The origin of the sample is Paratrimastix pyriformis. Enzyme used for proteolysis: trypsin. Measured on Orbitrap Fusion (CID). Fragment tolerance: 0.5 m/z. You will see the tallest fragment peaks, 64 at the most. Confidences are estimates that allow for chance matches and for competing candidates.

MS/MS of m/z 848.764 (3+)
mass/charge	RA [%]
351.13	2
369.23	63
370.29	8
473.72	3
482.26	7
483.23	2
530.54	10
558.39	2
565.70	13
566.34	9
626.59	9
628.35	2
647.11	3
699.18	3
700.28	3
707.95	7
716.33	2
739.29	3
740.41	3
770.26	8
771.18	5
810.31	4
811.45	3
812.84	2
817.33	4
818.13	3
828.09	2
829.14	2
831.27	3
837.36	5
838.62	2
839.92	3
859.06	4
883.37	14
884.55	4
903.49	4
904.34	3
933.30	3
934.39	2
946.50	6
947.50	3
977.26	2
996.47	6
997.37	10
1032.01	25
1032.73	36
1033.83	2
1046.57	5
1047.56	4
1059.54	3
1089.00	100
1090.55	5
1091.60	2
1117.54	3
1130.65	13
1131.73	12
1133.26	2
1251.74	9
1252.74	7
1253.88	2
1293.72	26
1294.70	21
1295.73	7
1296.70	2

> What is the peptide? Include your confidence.
* (tmt)-QAEC(cam)VELAYPASWADAALPPR, probability 99%

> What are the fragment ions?
y3 +PPR at 369.23; y4 +L at 482.26; y12 at 1251.74; y12²⁺ at 626.59; y13²⁺ +Y at 707.95; b3 +(tmt)-QAE at 558.39; b6 +C(cam)VE at 946.50; b7 +L at 1059.54; b8 +A at 1130.65; b9 +Y at 1293.72; b14²⁺ at 903.49; b17²⁺ +DAA at 1032.01; b18²⁺ +L at 1089.00; y3 13C at 370.29; y4 13C at 483.23; b6 13C at 947.50; y12 13C at 1252.74; b9 13C at 1294.70

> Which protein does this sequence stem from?
Pyruvate:ferredoxin oxidoreductase (PAPYR_5359, A0ABQ8UHW7), residues 608 to 628.

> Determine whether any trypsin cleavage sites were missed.
There are none.

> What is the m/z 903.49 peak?
The ion at m/z 903.49 is b14²⁺, corresponding to the first 14 residues (QAECVELAYPASWA), charge 2+.

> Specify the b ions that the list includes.
b3, b6, b7, b8, b9, b14, b17 and b18.